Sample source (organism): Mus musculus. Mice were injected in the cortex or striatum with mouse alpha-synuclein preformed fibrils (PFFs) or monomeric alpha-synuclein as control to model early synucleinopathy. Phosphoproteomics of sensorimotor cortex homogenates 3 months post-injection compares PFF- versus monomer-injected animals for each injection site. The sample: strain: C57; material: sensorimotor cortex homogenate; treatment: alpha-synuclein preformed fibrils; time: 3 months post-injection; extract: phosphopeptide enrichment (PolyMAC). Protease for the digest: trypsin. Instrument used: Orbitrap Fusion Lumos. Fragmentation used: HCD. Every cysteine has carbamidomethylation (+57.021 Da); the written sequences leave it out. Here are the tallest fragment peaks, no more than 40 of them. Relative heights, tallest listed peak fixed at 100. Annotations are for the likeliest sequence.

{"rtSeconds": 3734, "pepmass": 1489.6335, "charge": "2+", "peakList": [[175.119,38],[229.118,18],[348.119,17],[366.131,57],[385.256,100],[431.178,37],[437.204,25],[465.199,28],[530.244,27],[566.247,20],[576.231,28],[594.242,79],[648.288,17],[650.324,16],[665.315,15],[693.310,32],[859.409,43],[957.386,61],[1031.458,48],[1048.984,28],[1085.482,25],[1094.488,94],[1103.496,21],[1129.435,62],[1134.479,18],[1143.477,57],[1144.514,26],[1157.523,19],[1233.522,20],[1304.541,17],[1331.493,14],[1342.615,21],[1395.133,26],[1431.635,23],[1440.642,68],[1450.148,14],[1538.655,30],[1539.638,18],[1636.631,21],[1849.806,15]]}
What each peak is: 175.119 y1 | 229.118 internal VE | 348.119 b3-H2O | 366.131 b3 | 385.256 y3 | 431.178 internal SDVE | 437.204 a4 | 465.199 b4 | 566.247 a5 | 576.231 b5-H2O | 594.242 b5 | 665.315 a6 | 693.310 b6 | 859.409 y8-H3PO4 | 957.386 y8 | 1031.458 y10-H3PO4 | 1094.488 y22-H3PO4++ | 1129.435 y10 | 1134.479 y22-H2O++ | 1143.477 y22++ | 1233.522 y12-H3PO4 | 1331.493 y12 | 1440.642 precursor-H3PO4++ | 1538.655 y15-H3PO4 | 1636.631 y15
Proposed peptides:
  YSDVEVPASVTGHSFASDGDSGTCS[Phospho]PLR, 0.80
  YSDVEVPASVTGHSFASDGDSGT[Phospho]CSPLR, 0.05